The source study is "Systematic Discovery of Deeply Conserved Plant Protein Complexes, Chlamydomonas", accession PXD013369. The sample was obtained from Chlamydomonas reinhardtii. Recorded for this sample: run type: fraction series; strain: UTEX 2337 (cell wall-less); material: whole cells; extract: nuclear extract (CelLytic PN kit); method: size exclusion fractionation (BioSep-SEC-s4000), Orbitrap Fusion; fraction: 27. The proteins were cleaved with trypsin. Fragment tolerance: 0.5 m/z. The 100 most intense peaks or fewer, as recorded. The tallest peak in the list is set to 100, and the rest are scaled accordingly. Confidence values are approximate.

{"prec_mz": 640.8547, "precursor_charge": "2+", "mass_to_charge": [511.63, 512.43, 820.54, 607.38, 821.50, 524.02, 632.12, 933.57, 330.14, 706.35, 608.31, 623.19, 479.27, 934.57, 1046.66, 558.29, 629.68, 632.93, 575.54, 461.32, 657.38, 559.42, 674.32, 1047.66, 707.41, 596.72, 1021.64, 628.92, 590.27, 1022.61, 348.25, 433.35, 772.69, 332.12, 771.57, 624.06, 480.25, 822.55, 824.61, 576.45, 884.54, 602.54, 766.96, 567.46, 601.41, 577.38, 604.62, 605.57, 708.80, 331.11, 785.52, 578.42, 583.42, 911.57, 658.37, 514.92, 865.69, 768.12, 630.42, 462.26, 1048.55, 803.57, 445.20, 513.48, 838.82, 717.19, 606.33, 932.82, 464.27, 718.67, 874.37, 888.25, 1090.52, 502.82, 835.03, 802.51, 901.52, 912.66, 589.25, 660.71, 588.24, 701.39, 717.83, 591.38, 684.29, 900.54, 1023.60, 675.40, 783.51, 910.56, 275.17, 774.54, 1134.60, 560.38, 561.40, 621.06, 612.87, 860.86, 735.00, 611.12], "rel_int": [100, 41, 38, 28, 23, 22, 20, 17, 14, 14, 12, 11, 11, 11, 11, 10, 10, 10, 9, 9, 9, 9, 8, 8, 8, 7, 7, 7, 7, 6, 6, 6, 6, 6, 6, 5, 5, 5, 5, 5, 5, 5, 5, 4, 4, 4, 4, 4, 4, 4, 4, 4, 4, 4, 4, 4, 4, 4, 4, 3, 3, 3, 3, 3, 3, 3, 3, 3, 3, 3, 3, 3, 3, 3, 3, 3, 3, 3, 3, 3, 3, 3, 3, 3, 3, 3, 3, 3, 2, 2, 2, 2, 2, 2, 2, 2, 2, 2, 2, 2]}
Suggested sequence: FSLLNVQFGGAK, 0.99
Intensity explained: 42%; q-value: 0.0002; Protein: Glutamate dehydrogenase (gdh, Q7XXT3); Residues: 124-135; Taxon: Chlamydomonas reinhardtii; Observed mass: 1279.695 Da
Fragment assignments: 275.17 is y3, 330.14 is b3-H2O, 348.25 is b3, 433.35 is a4, 461.32 is b4, 479.27 is y5, 524.02 is y10 2+, 558.29 is b5-NH3, 575.54 is b5, 607.38 is y6, 608.31 is y6 M+1, 632.12 is p-H2O 2+, 657.38 is b6-NH3, 658.37 is b6-NH3 M+1, 674.32 is b6, 675.40 is b6 M+1, 706.35 is y7, 707.41 is y7 M+1, 785.52 is b7-NH3, 802.51 is b7, 820.54 is y8, 821.50 is y8 M+1, 933.57 is y9, 934.57 is y9 M+1, 1046.66 is y10, 1047.66 is y10 M+1, 1134.60 is b11